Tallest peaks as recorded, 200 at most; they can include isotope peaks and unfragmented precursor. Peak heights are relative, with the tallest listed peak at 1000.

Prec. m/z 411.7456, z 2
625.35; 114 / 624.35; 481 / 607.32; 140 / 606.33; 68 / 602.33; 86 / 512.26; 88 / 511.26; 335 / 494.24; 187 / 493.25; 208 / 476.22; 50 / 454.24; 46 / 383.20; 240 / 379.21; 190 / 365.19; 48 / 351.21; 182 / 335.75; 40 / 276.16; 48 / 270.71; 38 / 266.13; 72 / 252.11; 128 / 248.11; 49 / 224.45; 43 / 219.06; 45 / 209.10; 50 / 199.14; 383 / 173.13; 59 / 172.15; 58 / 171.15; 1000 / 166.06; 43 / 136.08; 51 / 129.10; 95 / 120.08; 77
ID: VVLGAHNL, 99%
Modifications: none | Elemental formula: C37H63N11O10 | Monoisotopic mass: 821.4759 Da | Error: +0.9 ppm | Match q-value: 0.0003 | Protein match: Neutrophil elastase (ELANE, P08246) | Location: 82-89 | Measured neutral mass: 821.477 Da | Cleavage: one end was not made by the enzyme | Order taken from the database: H6-L8
Fragment annotation: [(171.15, "a(2)+"), (172.15, "a(2)+ 13C"), (199.14, "b(2)+"), (209.10, "int. AH"), (252.11, "int. HN"), (266.13, "int. GAH"), (365.19, "y(3)-H2O+"), (379.21, "int. LGAH"), (383.20, "y(3)+"), (454.24, "y(4)+"), (494.24, "y(5)-NH3+"), (511.26, "y(5)+"), (512.26, "y(5)+ 13C"), (607.32, "y(6)-NH3+"), (624.35, "y(6)+"), (625.35, "y(6)+ 13C")]

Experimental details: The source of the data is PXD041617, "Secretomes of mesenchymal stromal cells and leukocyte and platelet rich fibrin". Species: Homo sapiens. Recorded for this sample: material: L-PRF conditioned medium; extract: conditioned medium, 3 kDa ultrafiltration. The digestion used trypsin. Spectra were recorded on LTQ Orbitrap Elite using HCD fragmentation.